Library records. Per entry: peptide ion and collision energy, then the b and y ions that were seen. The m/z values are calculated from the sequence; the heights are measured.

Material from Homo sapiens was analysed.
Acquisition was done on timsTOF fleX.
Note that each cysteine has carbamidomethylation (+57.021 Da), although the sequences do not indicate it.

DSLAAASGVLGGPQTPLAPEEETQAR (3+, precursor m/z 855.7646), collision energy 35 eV
316.1503	609	b3
374.2146	78	y3
387.1874	671	b4
458.2245	562	b5
475.2623	437	y4
480.2251	632	y8++
529.2617	913	b6
572.2856	484	y10++
604.3049	242	y5
616.2937	570	b7
620.8121	671	y11++
671.3359	312	y12++
673.3151	515	b8
733.3475	86	y6
772.3835	757	b9
783.8915	617	y14++
812.4023	624	y15++
840.9130	390	y16++
862.3901	648	y7
885.4677	999	b10
897.4551	507	y17++
942.4891	718	b11
959.4429	546	y8
975.5000	695	y19++
999.5106	312	b12
1019.0160	702	y20++
1030.4800	336	y9
1054.5345	671	y21++
1090.0531	913	y22++
1125.5717	632	y23++
1143.5641	546	y10
1224.6219	398	b14
1225.6298	500	y25++
1240.6168	86	y11
1325.6696	367	b15
1341.6644	578	y12
1606.8435	156	b18

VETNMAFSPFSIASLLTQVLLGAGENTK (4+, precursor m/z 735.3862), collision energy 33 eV
362.2034	199	y3
395.2087	193	y8++
444.2089	120	b4
451.7507	190	y9++
548.2675	155	y5
565.3142	278	y11++
575.2494	190	b5
615.8381	211	y12++
619.3046	223	y6
646.2865	524	b6
672.3801	223	y13++
676.3260	999	y7
728.9221	287	y14++
789.4101	606	y8
793.3549	149	b7
864.4987	319	y17++
880.3869	337	b8
902.4942	399	y9
977.4397	120	b9
1001.5626	88	y10
1030.0753	146	y20++
1124.5081	117	b10
1129.6212	97	y11
1147.1256	188	y22++
1211.5402	105	b11
1230.6688	220	y12
1395.6613	105	b13

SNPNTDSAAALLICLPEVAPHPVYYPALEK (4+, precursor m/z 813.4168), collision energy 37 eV
276.1554	389	y2
442.2316	310	y7++
460.2766	206	y4
514.2256	258	b5
540.2922	324	y9++
557.3293	361	y5
629.2526	319	b6
657.3481	394	y11++
692.8666	394	y12++
720.3926	328	y6
742.4008	366	y13++
787.3217	356	b8
855.4485	999	y15++
858.3588	394	b9
883.4560	47	y7
911.9905	511	y16++
929.3959	319	b10
992.0059	263	y17++
1042.4800	127	b11
1048.5479	455	y18++
1079.5771	141	y9
1105.0900	300	y19++
1155.5641	300	b12
1161.6320	253	y20++
1216.6361	94	y10
1268.6481	155	b13
1313.6888	342	y11
1384.7260	230	y12
1541.7628	145	b15

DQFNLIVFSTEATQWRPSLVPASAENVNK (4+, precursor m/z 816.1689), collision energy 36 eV
244.0928	325	b2
391.1612	502	b3
465.2380	636	y9++
474.2671	325	y4
505.2041	249	b4
514.7722	306	y10++
603.3097	249	y5
618.2882	999	b5
663.3566	306	y13++
674.3468	115	y6
731.3723	344	b6
741.4072	263	y14++
761.3788	559	y7
830.4407	425	b7
832.4159	497	y8
834.4468	320	y15++
898.4761	272	y16++
929.4687	612	y9
948.9999	172	y17++
968.9813	535	b16++
977.5091	215	b8
984.5185	421	y18++
1028.5371	215	y10
1049.0398	540	y19++
1061.0237	320	b18++
1064.5411	249	b9
1099.5636	636	y20++
1117.5657	416	b19++
1141.6212	148	y11
1143.0797	225	y21++
1167.0999	282	b20++
1216.6139	330	y22++
1228.6532	258	y12
1294.6608	201	b23++
1365.6685	53	b12

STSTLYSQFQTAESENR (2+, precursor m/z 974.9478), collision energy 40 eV
418.2045	414	y3
490.2508	564	b5
505.2365	171	y4
634.2791	685	y5
653.3141	450	b6
705.3162	999	y6
740.3461	728	b7
806.3639	578	y7
868.4047	357	b8
934.4225	185	y8
1015.4731	392	b9
1081.4908	464	y9
1143.5317	293	b10
1209.5494	71	y10
1244.5793	100	b11
1296.5815	271	y11
1459.6448	364	y12

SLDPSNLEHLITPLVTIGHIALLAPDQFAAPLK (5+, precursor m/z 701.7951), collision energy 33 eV
316.1503	508	b3
357.2496	724	y3
428.2867	508	y4
493.7689	816	y9++
499.3239	575	y5
529.2875	425	y10++
614.2780	549	b6
646.3923	466	y6
677.8901	674	y13++
727.3621	308	b7
765.9117	966	b14++
774.4509	575	y7
856.4047	441	b8
889.4778	999	y8
922.5118	425	b17++
986.5306	341	y9
993.4636	599	b9
1057.5676	441	y10
1111.6127	100	b21++
1143.6647	624	y22++
1168.1547	475	b22++
1219.6317	458	b11
1224.6967	558	b23++
1260.2152	524	b24++
1354.7729	466	y13

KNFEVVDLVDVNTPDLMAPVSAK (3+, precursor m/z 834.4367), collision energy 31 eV
473.2556	333	b8++
501.3031	435	y5
514.7759	953	y10++
522.7899	389	b9++
565.2997	630	y11++
572.3402	348	y6
580.3033	440	b10++
618.3246	323	b5
622.3212	338	y12++
629.8375	866	b11++
671.8554	481	y13++
686.8590	389	b12++
703.3807	220	y7
717.3930	369	b6
729.3689	369	y14++
737.3828	999	b13++
778.9031	394	y15++
816.4648	159	y8
832.4199	538	b7
835.4451	323	y16++
899.9647	456	b16++
931.4918	277	y9
945.5040	461	b8
965.4850	630	b17++
1001.0035	384	b18++
1028.5444	594	y10
1044.5724	512	b9
1056.5483	343	y20++
1099.0641	405	b20++
1129.5922	353	y11
1142.5801	328	b21++
1159.5994	277	b10
1178.0986	271	b22++
1243.6351	589	y12
1258.6677	312	b11
1473.7584	190	b13